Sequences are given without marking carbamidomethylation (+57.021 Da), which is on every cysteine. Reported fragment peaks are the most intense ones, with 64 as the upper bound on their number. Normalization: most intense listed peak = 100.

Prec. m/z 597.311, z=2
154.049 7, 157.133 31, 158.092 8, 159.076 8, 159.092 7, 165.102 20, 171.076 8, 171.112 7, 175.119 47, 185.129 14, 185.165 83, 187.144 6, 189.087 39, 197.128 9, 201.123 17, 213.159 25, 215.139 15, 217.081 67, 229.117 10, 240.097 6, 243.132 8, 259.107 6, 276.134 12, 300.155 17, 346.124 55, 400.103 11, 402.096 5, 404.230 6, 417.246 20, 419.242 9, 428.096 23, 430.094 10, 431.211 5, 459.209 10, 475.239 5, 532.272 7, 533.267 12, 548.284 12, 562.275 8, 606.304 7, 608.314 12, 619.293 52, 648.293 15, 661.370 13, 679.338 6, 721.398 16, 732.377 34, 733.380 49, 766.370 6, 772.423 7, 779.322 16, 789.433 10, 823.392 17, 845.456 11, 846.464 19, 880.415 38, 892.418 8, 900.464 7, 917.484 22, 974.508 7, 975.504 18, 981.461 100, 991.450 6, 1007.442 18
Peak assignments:
y1+ 175.119
y3+ 417.246
y4+ 532.272
y5+ 679.338
y6+ 766.370
y7+ 823.392
y8+ 880.415
y9+ 981.461
b2+ 213.159
y1-NH3+ 158.092
a2+ 185.165
Best candidate: VITGGSFDLER (near certain)
Formula: C52H84N14O18 | Calculated monoisotopic mass: 1192.6088 Da | Intensity explained: 30% | Cleavages seen: 8 of 10 | From protein: Choline sulfatase (betC-2, Q5LRB5) | Location: 447-457 | Taxon: Ruegeria pomeroyi | Precursor neutral mass: 1192.607 Da | Order taken from the database: V1-I2, L9-E10
Likely interfering peptide: SEEIIGSWNR (2+, m/z 595.79): b2+ 217.081, b3+ 346.124, b4+ 459.209, y3+ 475.239, y4+ 562.275, y5+ 619.293, y6+ 732.377, y7+ 845.456, y8+ 974.508

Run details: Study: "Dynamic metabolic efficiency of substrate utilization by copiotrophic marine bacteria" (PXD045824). Species in the dataset: Alteromonas macleodii and Ruegeria pomeroyi DSS-3. Sample conditions: strain: DSS-3; material: cells; medium: acetate. Proteolytic enzyme: trypsin. Mass spectrometer: Orbitrap Fusion.